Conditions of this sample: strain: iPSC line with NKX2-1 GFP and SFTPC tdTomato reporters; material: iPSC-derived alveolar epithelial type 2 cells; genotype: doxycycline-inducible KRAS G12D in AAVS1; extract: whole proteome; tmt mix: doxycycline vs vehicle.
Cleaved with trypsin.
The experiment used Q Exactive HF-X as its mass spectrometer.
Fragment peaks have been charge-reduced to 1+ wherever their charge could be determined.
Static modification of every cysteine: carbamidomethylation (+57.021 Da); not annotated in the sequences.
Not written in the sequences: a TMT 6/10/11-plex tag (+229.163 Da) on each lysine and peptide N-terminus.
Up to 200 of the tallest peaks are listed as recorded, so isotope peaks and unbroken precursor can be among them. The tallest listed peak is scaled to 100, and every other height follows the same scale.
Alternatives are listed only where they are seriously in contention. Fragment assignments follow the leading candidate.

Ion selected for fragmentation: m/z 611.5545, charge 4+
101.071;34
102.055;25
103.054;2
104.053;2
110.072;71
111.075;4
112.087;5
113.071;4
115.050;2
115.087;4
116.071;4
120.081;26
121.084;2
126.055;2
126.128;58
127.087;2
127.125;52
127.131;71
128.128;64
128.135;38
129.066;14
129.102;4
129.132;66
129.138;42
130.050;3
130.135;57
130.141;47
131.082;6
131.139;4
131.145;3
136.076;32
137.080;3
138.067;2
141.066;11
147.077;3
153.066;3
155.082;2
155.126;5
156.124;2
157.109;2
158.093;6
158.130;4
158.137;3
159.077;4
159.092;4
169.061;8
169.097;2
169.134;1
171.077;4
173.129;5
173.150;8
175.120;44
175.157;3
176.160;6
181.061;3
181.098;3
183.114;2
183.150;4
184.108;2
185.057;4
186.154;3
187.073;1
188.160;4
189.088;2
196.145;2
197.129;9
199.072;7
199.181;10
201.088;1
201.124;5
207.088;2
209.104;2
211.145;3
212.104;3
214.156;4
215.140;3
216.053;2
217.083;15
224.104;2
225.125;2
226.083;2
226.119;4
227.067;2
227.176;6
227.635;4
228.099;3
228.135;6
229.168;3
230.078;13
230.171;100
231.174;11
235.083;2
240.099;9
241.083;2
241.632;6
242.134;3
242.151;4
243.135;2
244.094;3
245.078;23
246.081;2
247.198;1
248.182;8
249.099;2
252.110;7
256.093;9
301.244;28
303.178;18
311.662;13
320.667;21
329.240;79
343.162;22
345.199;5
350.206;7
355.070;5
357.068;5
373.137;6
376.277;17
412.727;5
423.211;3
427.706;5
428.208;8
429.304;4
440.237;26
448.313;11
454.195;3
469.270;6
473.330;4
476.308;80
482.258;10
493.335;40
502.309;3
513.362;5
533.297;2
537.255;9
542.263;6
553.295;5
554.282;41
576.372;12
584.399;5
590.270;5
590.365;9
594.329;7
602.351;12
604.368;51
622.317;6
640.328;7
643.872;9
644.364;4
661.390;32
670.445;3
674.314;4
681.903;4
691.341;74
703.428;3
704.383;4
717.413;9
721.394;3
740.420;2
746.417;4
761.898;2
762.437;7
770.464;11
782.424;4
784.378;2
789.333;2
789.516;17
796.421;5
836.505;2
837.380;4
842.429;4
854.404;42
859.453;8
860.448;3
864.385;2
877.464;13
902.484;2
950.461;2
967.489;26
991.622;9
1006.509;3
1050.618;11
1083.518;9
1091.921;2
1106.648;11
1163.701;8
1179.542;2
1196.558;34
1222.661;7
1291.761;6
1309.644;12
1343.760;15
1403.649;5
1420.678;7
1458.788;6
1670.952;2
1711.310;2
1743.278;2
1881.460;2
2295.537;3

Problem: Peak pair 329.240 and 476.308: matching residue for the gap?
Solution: They sit 147.068 apart, and that matches phenylalanine (F) (residue mass 147.068).

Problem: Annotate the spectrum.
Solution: y1 +R (175.120); y2 +Q (303.178); y3 +H (440.237); y4 +N (554.282); y5 +H (691.341); y6 +Y (854.404); y6++ (427.706); y7 +L (967.489); y9 +ND (1196.558); y10 +L (1309.644); b1 +V (329.240); b2 +F (476.308); b3 +Q (604.368); b4 +G (661.390); b5 +T (762.437); b6 +D (877.464); b7 +E (1006.509); y1-H2O (157.109); y1-NH3 (158.093); y3-NH3 (423.211); y4-NH3 (537.255); y5-NH3 (674.314); y6-NH3 (837.380); y7-NH3 (950.461); y9-NH3 (1179.542); y9-NH3++ (590.270); y11-NH3 (1420.678); b4-NH3 (644.364); b6-H2O (859.453); a1 (301.244); a2 (448.313); a3 (576.372); int(GT-CO) (131.082); int(GT-H2O) (141.066); int(GT) (159.077); int(TD-CO) (189.088); int(TD-H2O) (199.072); int(QL-CO) (214.156); int(TD) (217.083); int(DE-H2O) (227.067); int(LN) (228.135); int(ND) (230.078); int(QL) (242.151); int(DE) (245.078); int(HN) (252.110); int(LND) (343.162); int(DEQ) (373.137); imm Q (101.071); imm E (102.055); imm H (110.072); imm R-NH3 (112.087); imm F (120.081); imm Y (136.076); intact tag (230.171); tag reporter (126.128); tag reporter (127.125); tag reporter (127.131); tag reporter (128.128); tag reporter (128.135); tag reporter (129.132); tag reporter (129.138); tag reporter (130.135); tag reporter (130.141); tag reporter (131.139); tag reporter (131.145); imm H isotope (111.075); imm F isotope (121.084); imm Y isotope (137.080); intact tag isotope (231.174); int(DE) isotope (246.081)

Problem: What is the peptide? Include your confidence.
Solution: VFQGTDEQLNDLYHNHQR (99%)

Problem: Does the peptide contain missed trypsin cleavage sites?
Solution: No.